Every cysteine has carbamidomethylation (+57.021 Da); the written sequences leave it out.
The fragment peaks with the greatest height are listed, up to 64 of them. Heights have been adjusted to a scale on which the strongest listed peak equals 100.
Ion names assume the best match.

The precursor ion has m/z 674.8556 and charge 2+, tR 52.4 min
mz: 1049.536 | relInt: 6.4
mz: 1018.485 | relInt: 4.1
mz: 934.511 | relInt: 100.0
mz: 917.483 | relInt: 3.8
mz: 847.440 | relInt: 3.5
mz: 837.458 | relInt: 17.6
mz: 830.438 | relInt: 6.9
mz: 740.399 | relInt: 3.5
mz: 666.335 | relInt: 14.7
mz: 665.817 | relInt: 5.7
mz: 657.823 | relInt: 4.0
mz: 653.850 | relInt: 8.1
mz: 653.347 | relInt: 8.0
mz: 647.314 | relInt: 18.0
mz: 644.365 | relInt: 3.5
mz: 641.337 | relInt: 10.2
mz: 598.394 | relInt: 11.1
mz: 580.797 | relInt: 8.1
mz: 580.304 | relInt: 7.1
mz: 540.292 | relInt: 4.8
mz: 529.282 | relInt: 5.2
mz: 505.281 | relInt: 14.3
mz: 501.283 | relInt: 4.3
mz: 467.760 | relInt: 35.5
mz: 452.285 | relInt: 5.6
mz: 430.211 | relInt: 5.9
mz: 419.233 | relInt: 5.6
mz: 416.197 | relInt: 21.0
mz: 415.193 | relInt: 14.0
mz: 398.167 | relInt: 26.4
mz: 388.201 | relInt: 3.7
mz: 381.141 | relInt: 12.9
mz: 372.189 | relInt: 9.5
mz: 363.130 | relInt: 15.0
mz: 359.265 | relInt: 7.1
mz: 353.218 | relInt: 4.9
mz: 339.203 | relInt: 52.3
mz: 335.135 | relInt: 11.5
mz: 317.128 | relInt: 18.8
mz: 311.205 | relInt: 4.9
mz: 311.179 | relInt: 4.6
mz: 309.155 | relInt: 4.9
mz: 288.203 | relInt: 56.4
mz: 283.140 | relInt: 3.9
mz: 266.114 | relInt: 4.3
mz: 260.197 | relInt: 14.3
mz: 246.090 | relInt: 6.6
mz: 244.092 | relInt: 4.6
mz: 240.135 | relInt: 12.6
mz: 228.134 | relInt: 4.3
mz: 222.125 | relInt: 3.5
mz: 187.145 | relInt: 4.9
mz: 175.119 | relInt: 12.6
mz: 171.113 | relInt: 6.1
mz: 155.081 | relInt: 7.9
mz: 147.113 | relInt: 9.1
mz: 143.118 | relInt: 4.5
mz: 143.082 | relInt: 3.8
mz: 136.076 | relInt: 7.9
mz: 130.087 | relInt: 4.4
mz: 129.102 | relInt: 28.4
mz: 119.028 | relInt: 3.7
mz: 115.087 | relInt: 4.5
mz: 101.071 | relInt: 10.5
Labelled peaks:
y8: 934.511
y2: 288.203
y8++: 467.760
b3-NH3: 398.167
int. PPVTHD: 647.314
y7: 837.458
p-NH3++: 666.335
b3: 415.193
y1: 175.119
immonium Q: 101.071
y5: 641.337
y9: 1049.536
y7++: 419.233
y4: 540.292
int. QD: 244.092
b2-NH3: 283.140
y8-NH3: 917.483
y6: 740.399
Best hit: [Carbamyl]-KQDPPVTHDLR
Confidence: confident
Chemical formula: C57H93N19O19
Precursor error: +5.3 ppm
Explained intensity: 46%
Bonds covered: 8 of 10
Protein: DnaJ homolog subfamily B member 1 (DNAJB1, P25685)
Species: Homo sapiens
Observed mass: 1347.697 Da
Order not fixed by the main ion series: K1-Q2, H8-D9

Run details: Source organism: Homo sapiens. Conditions of this sample: material: cell line; strain: SNU119. Enzyme: trypsin. Fragmented using HCD.